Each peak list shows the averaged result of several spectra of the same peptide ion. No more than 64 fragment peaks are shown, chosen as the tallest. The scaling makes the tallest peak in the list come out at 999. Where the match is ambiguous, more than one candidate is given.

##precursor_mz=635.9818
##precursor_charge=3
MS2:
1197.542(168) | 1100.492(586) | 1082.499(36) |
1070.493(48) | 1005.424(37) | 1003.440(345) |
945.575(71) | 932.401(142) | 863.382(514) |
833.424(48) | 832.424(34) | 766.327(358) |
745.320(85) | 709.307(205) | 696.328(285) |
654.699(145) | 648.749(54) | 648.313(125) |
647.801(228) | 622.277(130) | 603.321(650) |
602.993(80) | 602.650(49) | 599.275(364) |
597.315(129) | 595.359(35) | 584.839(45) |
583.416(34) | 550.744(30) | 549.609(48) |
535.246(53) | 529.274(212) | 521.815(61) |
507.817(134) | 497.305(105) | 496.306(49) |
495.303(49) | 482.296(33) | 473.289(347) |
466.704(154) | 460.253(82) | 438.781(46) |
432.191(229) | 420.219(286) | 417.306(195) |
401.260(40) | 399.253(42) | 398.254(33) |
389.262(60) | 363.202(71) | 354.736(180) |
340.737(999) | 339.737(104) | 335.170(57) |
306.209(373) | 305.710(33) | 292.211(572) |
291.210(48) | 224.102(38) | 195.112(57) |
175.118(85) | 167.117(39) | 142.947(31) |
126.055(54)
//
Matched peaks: 167.117 internal PP-CO, 175.118 y1, 195.112 internal PP, 306.209 b3^2, 354.736 b4^2, 363.202 internal PPPA, 417.306 b1, 420.219 y4, 432.191 y9^2, 438.781 b6^2, 460.253 internal PPPPA, 466.704 y10-H3PO4^2, 473.289 b7-H3PO4^2, 521.815 b8-H3PO4^2, 535.246 y5, 550.744 y12-H3PO4^2, 583.416 a3, 599.275 y13-H3PO4^2, 603.321 precursor-H3PO4^3, 622.277 y6, 647.801 y14-H3PO4^2, 648.313 y14-H3PO4^2 13C, 696.328 y15-H3PO4^2, 709.307 y7, 745.320 y15^2, 766.327 y8, 863.382 y9, 932.401 y10-H3PO4, 945.575 b7-H3PO4, 1003.440 y11-H3PO4, 1100.492 y12-H3PO4, 1197.542 y13-H3PO4
Possible peptides:
1) (+144.10)-K(+144.10)PPPPAS(+79.97)PGSSDSSAR	0.99
Elemental formula: C72[13C]6H129N22[15N]2O29P | Share of listed intensity explained: 65% | Cleavages seen: 11 of 15 | Organism: Mus musculus | Residues whose order the peaks leave open: P5-A6, S13-A15

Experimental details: The material is from Mus musculus. The spectra were recorded with HCD fragmentation.